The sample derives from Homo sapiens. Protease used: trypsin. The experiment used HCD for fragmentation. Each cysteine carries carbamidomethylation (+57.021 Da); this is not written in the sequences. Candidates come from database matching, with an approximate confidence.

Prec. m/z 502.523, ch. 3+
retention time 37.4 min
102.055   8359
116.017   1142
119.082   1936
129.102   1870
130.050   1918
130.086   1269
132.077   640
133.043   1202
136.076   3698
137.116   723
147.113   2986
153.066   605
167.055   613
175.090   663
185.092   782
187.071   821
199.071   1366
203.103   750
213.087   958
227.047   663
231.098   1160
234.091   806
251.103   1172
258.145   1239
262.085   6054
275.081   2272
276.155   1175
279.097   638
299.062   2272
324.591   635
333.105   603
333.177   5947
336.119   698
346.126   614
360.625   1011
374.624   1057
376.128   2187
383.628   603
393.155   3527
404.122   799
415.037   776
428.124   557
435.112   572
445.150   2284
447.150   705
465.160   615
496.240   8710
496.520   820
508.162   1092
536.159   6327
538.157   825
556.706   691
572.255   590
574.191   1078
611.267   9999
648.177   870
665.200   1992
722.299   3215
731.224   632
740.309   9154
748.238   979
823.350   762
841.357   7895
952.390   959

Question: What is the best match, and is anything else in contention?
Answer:
  TCNCETEDYGEK 0.99

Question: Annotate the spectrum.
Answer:
102.055 Imm-E
129.102 y1-H2O
130.086 y1-NH3
133.043 Imm-C(cam)
136.076 Imm-Y
147.113 y1
187.071 internal-GE
203.103 internal-ET-CO
213.087 internal-ET-H2O
231.098 internal-ET
234.091 a2
251.103 internal-DY-CO
258.145 y2-H2O
262.085 b2
275.081 internal-CN
276.155 y2
279.097 internal-DY
333.177 y3
336.119 internal-DYG
346.126 internal-TED
376.128 b3
404.122 internal-NCE
435.112 internal-CNC
465.160 internal-EDYG
496.240 y4
496.520 p-H2O^3
508.162 a4
536.159 b4
611.267 y5
648.177 b5-NH3
665.200 b5
722.299 y6-H2O
740.309 y6
748.238 b6-H2O
823.350 y7-H2O
841.357 y7
952.390 y8-H2O

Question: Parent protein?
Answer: Heterogeneous nuclear ribonucleoprotein U (HNRNPU, Q00839), residues 388 to 399.

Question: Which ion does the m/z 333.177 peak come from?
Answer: The identity of the m/z 333.177 peak is y3: the last 3 residues (GEK), charge 1+.